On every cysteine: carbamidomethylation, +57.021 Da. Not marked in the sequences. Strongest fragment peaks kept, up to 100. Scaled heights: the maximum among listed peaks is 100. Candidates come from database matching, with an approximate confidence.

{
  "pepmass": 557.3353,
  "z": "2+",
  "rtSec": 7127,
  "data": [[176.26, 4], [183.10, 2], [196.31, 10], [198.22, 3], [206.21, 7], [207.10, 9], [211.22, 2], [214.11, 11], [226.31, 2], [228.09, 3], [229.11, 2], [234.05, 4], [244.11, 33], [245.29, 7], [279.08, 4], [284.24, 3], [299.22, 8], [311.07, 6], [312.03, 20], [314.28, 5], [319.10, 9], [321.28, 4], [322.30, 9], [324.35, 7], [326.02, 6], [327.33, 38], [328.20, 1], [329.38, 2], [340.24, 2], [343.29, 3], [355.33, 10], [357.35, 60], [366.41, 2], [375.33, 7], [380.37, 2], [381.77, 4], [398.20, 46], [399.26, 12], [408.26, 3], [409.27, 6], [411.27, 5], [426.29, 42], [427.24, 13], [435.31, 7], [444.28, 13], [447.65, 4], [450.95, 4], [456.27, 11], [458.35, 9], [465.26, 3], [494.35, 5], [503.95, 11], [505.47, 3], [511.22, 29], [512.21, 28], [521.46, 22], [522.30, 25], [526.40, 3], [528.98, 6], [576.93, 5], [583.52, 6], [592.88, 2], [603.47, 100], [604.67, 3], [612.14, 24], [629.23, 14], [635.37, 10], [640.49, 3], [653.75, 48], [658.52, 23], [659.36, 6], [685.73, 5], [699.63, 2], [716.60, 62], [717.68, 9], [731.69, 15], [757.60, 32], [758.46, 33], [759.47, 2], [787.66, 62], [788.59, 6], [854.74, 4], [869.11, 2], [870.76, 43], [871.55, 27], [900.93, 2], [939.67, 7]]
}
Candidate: [+27.9949]-NALALFVLPK (0.90)
Mods: formylation on the N-terminus
Theoretical neutral mass: 1112.6594 Da
Error: -3.0 ppm
Backbone bonds with an ion: 7 of 9
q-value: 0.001
Species: Homo sapiens
Peak assignments: 196.31 is b2-H2O+ | 214.11 is b2+ | 226.31 is y2-H2O+ | 244.11 is y2+ | 299.22 is a3+ | 327.33 is b3+ | 357.35 is y3+ | 380.37 is b4-H2O+ | 398.20 is b4+ | 399.26 is b4+ iso1 | 450.95 is y8++ | 494.35 is b5-NH3+ | 603.47 is y5+ | 604.67 is y5+ iso1 | 640.49 is b6-H2O+ | 658.52 is b6+ | 659.36 is b6+ iso1 | 699.63 is y6-NH3+ | 716.60 is y6+ | 717.68 is y6+ iso1 | 757.60 is b7+ | 787.66 is y7+ | 788.59 is y7+ iso1 | 870.76 is b8+ | 939.67 is a9+

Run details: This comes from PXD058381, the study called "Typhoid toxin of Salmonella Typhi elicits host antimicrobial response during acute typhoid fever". The sample material stems from Homo sapiens. Sample conditions: material: blood plasma, immunodepleted of 14 abundant proteins. The proteins underwent trypsin digestion. Note that the data were acquired on LTQ Orbitrap Elite with CID fragmentation. MS2 resolution: low (0.5 m/z tolerance).